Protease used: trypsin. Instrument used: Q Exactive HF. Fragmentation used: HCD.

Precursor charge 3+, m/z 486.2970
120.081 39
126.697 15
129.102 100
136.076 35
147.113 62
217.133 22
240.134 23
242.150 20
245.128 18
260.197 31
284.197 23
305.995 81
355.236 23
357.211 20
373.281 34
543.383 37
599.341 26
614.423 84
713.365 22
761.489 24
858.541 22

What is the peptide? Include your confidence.
IEKEVPFAGILLK (0.99)

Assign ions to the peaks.
120.081 = F immonium; 129.102 = y1-18; 147.113 = y1; 217.133 = int(PF-28); 242.150 = int(AGI); 245.128 = int(PF); 260.197 = y2; 284.197 = int(GIL); 355.236 = int(AGIL); 357.211 = int(KEV); 373.281 = y3; 543.383 = y5; 599.341 = b5; 614.423 = y6; 761.489 = y7; 858.541 = y8

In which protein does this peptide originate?
ATPase (CD630_22490, Q185C3), residues 249 to 261.

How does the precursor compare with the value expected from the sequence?
Since the calculated m/z is 486.2973, the error works out to -0.6 ppm.

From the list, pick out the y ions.
y1, y2, y3, y5, y6, y7 and y8.

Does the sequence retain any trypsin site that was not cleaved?
The count is 1, after K3.